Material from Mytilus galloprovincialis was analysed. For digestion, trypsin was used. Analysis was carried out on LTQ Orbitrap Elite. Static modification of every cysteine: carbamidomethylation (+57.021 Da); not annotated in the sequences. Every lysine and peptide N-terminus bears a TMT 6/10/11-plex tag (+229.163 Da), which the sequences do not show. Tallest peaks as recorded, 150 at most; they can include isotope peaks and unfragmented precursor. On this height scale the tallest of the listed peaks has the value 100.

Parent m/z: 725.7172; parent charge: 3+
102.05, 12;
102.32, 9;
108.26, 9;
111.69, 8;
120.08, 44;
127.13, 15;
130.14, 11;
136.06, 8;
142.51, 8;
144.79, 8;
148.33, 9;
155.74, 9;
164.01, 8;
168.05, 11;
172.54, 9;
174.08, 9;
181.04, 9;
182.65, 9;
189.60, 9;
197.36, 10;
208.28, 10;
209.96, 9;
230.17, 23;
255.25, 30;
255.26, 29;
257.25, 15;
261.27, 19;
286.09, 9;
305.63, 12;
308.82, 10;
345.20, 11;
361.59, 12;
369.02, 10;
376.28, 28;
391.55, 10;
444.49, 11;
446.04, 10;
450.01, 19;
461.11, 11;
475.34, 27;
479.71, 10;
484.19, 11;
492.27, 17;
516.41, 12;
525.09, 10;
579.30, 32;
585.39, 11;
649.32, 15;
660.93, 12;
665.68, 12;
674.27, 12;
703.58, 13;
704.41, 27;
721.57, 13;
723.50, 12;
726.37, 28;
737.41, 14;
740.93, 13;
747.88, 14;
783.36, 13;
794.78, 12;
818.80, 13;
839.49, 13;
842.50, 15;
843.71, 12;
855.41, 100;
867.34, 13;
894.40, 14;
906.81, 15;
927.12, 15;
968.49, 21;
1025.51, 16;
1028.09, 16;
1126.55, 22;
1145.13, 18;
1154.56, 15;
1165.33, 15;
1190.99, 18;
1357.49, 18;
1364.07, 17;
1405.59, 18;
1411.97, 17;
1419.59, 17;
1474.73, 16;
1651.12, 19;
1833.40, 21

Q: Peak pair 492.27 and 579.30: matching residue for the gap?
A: gap=87.03; residue=serine (S); residue mass=87.03

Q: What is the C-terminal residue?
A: Lysine, K.

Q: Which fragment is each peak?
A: y1+ +K 376.28 | y2+ +V 475.34 | y4+ +ND 704.41 | b1+ +D 345.20 | b2+ +F 492.27 | b3+ +S 579.30 | b5+ +FE 855.41 | b6+ +L 968.49 | b7+ +G 1025.51 | b8+ +E 1154.56 | immonium E 102.05 | immonium F 120.08 | intact tag 230.17 | tag reporter 127.13 | tag reporter 130.14

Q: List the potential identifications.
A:
#1 DFSFELGEFGLNDVK | firm, 99%

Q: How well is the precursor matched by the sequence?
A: Compared with the calculated m/z (725.7173), the error amounts to -0.2 ppm.

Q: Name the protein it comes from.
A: Protein disulfide-isomerase (MGAL_10B041861, A0A8B6G1S8), residues 294 to 308.

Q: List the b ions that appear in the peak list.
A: b1, b2, b3, b5, b6, b7 and b8.

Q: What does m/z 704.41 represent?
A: The annotation at m/z 704.41 is y4+, which stands for the last 4 residues (NDVK), charge 1+.